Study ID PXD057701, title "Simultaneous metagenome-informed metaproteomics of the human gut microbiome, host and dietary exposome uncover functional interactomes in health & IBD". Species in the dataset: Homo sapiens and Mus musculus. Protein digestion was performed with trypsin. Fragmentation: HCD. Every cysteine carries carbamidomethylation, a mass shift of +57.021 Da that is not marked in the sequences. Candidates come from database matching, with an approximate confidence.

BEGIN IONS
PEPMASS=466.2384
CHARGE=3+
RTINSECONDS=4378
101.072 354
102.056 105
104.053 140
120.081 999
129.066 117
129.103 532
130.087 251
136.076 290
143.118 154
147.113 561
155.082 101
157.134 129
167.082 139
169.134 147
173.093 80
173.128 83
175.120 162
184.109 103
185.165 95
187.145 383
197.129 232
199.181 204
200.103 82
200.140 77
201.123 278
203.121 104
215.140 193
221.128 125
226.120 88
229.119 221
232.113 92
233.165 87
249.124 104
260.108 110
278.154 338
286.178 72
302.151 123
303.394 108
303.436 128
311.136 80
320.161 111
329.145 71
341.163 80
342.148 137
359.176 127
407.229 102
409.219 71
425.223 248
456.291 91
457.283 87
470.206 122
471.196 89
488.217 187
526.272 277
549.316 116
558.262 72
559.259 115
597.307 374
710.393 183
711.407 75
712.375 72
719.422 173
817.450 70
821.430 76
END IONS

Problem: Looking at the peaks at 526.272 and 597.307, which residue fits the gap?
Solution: The step is 71.035; alanine (A) has residue mass 71.037 and matches it.

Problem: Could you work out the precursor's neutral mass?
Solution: Evaluating 3 × (m/z − 1.00728) gives 1395.693 Da.

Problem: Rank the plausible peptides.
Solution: QMVEAQLATFMK (99%)

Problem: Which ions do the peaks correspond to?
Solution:
* 147.113 = y1
* 278.154 = y2
* 425.223 = y3
* 526.272 = y4
* 597.307 = y5
* 710.393 = y6
* 260.108 = b2
* 359.176 = b3
* 488.217 = b4
* 559.259 = b5
* 129.103 = y1-H2O
* 130.087 = y1-NH3
* 821.430 = y7-NH3
* 341.163 = b3-H2O
* 342.148 = b3-NH3
* 470.206 = b4-H2O
* 471.196 = b4-NH3
* 101.072 = a1
* 232.113 = a2
* 155.082 = internal AT-H2O
* 173.093 = internal AT
* 200.103 = internal AQ
* 201.123 = internal VE-CO
* 221.128 = internal TF-CO
* 229.119 = internal VE
* 249.124 = internal TF
* 286.178 = internal LAT
* 302.151 = internal ATF-H2O
* 311.136 = internal EAQ-H2O
* 320.161 = internal ATF
* 329.145 = internal EAQ
* 102.056 = imm. E
* 104.053 = imm. M
* 120.081 = imm. F

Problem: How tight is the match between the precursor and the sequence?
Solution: Using the theoretical m/z of 466.2370, one obtains an error of +3.1 ppm.